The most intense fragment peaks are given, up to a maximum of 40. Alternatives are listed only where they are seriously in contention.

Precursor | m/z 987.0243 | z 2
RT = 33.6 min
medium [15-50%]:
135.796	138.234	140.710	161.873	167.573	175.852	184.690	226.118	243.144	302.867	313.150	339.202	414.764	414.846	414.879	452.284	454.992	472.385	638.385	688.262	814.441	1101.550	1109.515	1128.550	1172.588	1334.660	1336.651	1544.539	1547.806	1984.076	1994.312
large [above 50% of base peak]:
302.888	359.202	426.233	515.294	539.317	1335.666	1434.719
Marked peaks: y3 +PSR at 359.20, y5 +GV at 515.29, y8 +LAD at 814.44, y11 +ATN[+0.9840] at 1101.55, y12 +A at 1172.59, y14 +VY at 1434.72, y15 +L at 1547.81, b3 +SPQ at 313.15, b4 +L at 426.23, b5 +L at 539.32, b6 +V at 638.39, int(PQ) at 226.12, int(PQL) at 339.20, int(PQLL) at 452.28
Sequence: SPQLLVYAATN[+0.9840]LADGVPSR
Probability: 0.95
Modifications: deamidation on N11
Mass error: +3.8 ppm
Matched intensity: 52%
Backbone bonds with an ion: 9 of 18
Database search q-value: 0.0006
Neutral mass: 1972.034 Da
Order not fixed by the main ion series: S1-Q3, A9-N11, L12-D14, G15-V16, P17-R19

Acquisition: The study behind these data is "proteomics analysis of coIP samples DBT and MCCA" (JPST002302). Organism: Mus musculus. Sample details: genotype: wild type; treatment: IgG control pull-down. Digestion of the proteins employed trypsin. Note that the data were acquired on Q Exactive with HCD fragmentation.